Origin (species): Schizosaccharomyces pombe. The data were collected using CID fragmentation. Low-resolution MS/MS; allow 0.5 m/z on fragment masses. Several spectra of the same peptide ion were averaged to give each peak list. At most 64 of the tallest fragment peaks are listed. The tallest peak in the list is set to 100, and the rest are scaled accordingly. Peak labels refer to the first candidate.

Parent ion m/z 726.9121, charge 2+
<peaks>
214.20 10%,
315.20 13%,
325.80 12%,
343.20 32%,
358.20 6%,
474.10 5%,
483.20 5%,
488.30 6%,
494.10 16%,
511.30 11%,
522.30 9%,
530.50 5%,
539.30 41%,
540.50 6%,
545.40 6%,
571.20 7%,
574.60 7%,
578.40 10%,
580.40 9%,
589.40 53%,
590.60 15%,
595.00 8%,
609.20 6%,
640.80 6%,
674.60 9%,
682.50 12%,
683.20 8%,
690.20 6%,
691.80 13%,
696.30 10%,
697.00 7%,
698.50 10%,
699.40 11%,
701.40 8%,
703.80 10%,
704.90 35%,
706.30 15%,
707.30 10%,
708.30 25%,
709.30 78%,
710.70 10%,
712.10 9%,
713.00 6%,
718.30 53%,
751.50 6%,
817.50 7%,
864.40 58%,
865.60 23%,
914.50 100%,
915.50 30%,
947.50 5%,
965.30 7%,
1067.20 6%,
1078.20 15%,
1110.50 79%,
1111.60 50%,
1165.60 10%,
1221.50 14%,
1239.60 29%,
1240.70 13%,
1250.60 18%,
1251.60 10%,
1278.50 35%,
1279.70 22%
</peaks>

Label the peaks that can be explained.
[(488.30, "y4"), (589.40, "y5"), (718.30, "y6"), (817.50, "y7"), (914.50, "y8"), (1110.50, "y10"), (1239.60, "y11"), (698.50, "y12^2"), (214.20, "b2"), (343.20, "b3"), (539.30, "b5"), (864.40, "b8"), (965.30, "b9"), (483.20, "b9^2"), (1165.60, "b11"), (1278.50, "b12"), (358.20, "y3-NH3"), (571.20, "y5-H2O"), (701.40, "y6-NH3"), (522.30, "b5-NH3"), (947.50, "b9-H2O"), (315.20, "a3"), (511.30, "a5"), (1250.60, "a12"), (590.60, "y5+i"), (865.60, "b8+i"), (915.50, "y8+i"), (1111.60, "y10+i"), (1240.70, "y11+i"), (1279.70, "b12+i")]

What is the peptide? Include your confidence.
GREPVPVETLSIR (confidence 0.99)